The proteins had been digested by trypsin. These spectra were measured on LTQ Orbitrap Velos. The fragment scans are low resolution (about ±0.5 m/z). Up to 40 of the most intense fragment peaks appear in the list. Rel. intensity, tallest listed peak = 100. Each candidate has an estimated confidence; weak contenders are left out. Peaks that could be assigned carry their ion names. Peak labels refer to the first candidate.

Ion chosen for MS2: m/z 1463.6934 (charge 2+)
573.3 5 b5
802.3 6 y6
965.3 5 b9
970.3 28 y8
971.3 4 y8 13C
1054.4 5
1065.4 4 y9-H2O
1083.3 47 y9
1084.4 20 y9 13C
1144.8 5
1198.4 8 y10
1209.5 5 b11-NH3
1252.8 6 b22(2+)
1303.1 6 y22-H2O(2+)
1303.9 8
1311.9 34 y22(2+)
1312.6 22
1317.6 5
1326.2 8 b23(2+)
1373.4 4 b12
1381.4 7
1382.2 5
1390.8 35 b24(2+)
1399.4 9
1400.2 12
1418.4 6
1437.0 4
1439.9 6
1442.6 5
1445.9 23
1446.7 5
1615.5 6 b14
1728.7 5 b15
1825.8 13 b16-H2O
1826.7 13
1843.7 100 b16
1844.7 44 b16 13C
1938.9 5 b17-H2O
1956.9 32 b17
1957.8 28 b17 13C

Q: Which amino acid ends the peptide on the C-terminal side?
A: Lysine, symbol K.

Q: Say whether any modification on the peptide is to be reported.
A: Yes, list carbamidomethylation on C11.

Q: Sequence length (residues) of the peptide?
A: Length: 25 residues.

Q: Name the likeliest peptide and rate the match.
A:
#1 STDRLPSAHTC(cam)FNQLDLPAYESFEK [0.99]